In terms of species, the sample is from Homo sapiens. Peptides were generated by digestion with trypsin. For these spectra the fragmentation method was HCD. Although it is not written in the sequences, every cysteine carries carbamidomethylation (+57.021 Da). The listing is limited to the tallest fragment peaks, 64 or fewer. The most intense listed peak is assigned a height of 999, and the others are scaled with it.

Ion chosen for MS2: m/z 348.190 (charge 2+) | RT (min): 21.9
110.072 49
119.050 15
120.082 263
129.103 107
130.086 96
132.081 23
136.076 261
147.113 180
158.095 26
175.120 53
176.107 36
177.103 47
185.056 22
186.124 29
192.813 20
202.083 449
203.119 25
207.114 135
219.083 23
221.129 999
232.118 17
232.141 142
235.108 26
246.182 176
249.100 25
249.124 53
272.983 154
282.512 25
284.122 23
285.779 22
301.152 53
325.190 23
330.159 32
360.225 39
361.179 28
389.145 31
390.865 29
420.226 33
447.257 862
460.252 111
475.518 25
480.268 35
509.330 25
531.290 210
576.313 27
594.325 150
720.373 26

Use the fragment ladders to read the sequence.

The precursor appears at m/z 348.190 with charge 2+; its neutral mass is 694.365 Da.

y series, read from the C-terminus, starting from water plus a proton (19.018):
y1 147.113: +128.095 = K
y2 246.182: +99.069 = V
y3 360.225: +114.043 = N
y4 447.257: +87.032 = S
y5 594.325: +147.068 = F
Last y -> MH+ (whole peptide): 101.05 = T

TFSNVK is the matched peptide, and its calculated mass is 694.365 Da.

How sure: near certain
Interpreted peaks:
120.082 immonium F
129.103 y1-H2O
130.086 y1-NH3
147.113 y1
202.083 internal SN
207.114 internal FS-CO
221.129 a2
235.108 internal FS
246.182 y2
249.124 b2
301.152 internal SNV
360.225 y3
447.257 y4
576.313 y5-H2O
594.325 y5